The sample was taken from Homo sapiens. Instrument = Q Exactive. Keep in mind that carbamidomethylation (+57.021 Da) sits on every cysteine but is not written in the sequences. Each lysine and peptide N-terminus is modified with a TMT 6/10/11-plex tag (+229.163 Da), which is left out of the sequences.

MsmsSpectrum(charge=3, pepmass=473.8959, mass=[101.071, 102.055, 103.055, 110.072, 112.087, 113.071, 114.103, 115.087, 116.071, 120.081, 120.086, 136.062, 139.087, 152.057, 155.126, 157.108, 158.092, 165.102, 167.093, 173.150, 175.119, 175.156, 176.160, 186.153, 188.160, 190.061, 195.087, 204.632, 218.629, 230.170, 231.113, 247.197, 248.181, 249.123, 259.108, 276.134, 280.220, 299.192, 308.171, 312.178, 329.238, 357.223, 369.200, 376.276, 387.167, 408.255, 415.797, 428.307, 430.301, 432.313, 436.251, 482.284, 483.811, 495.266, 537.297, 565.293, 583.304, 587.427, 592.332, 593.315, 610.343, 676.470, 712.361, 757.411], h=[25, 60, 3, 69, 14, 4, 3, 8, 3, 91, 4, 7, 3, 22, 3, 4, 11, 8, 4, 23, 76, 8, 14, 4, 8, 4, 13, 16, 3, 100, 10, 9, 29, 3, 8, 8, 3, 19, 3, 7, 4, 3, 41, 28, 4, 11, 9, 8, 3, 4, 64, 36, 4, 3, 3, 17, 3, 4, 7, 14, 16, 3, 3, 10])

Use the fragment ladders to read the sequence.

Precursor neutral mass is 1418.666 Da (m/z 473.8959, charge state 3+).

Series: y; read from: C-terminus; start: water plus a proton (19.018):
y1 175.119: +156.101 = R
y2 312.178: +137.059 = H
y3 369.200: +57.022 = G
y4 482.284: +113.084 = L/I
y5 610.343: +128.059 = Q
y6 757.411: +147.068 = F
From: last y ion; to: whole peptide (MH+); difference: 662.26 = unidentified residues

Sequence with mass gaps: <662.26>FQLGHR. Read L as L or I.

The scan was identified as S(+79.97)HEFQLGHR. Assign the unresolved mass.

The gap of 662.26 is (+229.16)-S(+79.97)HE, calculated 662.263.
Calculated mass 1418.666 Da; observed 1418.666 Da.

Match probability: 0.99
Assigned peaks:
intact tag	230.170
immonium F	120.081
y1	175.119
immonium H	110.072
b2-98	436.251
immonium E	102.055
y3	369.200
y4	482.284
immonium Q	101.071
b3-98	565.293
y5	610.343
y5-17	593.315
immonium R-17	112.087
internal GH	195.087
y1-17	158.092
y6	757.411
internal FQ	276.134
y2	312.178
internal GH-28	167.093
y1-18	157.108
internal LGH	308.171
b4-98	712.361
b2-98^2	218.629